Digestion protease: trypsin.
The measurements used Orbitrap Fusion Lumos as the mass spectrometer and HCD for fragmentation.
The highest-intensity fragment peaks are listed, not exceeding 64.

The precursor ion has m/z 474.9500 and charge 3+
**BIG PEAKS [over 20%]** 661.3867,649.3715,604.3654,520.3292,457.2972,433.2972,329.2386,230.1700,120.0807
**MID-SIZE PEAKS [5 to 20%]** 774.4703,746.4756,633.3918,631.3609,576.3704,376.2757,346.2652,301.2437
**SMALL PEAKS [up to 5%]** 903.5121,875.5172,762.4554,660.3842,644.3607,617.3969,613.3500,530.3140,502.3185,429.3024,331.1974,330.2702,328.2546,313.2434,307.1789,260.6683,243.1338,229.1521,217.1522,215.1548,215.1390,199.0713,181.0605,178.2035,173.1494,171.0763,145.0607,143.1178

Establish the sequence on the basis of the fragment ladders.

The neutral mass of the precursor (m/z 474.9500, 3+) is 1421.828 Da.

Take water plus a proton (19.018) as the start and read the y series from the C-terminus:
y1 376.2757: +357.2579 = K(+229.16)
y2 433.2972: +57.0215 = G
y3 520.3292: +87.0320 = S
y4 649.3715: +129.0423 = E
y5 762.4554: +113.0839 = L/I
Going from the last y ion to the whole peptide (MH+): 660.38 = residues not identified by this step

b ladder (N-terminus first), start = proton (1.007):
b1 329.2386: +328.2313 = V with the terminal +229.16
b2 457.2972: +128.0586 = Q
b3 604.3654: +147.0682 = F
b4 661.3867: +57.0213 = G
b5 774.4703: +113.0836 = L/I
b6 903.5121: +129.0418 = E
From the final b ion to the full peptide (MH+, water subtracted): 501.31 = residues not identified by this step

Match: (+229.16)-VQFGIESGK(+229.16), calculated mass 1421.828 Da. The steps do not tell L from I, so the letters chosen there are not shown by the ladders.

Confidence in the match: 0.99
Ion assignments: 120.0807 -> imm. F, 145.0607 -> internal-SG, 215.1390 -> internal-IE-CO, 217.1522 -> y2++, 230.1700 -> intact tag, 243.1338 -> internal-IE, 260.6683 -> y3++, 301.2437 -> a1, 329.2386 -> b1, 376.2757 -> y1, 429.3024 -> a2, 433.2972 -> y2, 457.2972 -> b2, 502.3185 -> y3-H2O, 520.3292 -> y3, 576.3704 -> a3, 604.3654 -> b3, 631.3609 -> y4-H2O, 633.3918 -> a4, 644.3607 -> b4-NH3, 649.3715 -> y4, 661.3867 -> b4, 746.4756 -> a5, 762.4554 -> y5, 774.4703 -> b5, 875.5172 -> a6, 903.5121 -> b6